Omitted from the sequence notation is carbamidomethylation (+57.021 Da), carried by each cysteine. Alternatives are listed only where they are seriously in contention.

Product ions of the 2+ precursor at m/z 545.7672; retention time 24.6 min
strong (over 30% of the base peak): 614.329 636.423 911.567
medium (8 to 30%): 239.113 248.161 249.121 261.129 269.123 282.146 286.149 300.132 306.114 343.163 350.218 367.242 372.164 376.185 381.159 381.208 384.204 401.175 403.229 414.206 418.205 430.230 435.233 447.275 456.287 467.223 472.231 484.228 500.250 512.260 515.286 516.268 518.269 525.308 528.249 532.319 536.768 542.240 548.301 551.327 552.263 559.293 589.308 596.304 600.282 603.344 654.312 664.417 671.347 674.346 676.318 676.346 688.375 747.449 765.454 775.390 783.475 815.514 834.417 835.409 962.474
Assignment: QQYGPNLDR
Match probability: 0.99
Alternative assignments: none close
Chemical formula: C46H71N15O16 | Precursor mass error: -0.4 ppm | Bonds covered: 5 of 8 | Measured neutral mass: 1089.520 Da
Peak identities: b2-H2O (239.11), y3 (403.23), y4-NH3 (500.25), parent-H2O^2+ (536.77), y5 (614.33), y6 (671.35), y7 (834.42), y8 (962.47)

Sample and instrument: The biological source of the sample is Arabidopsis thaliana. Cleavage enzyme: trypsin. Instrument used: maXis.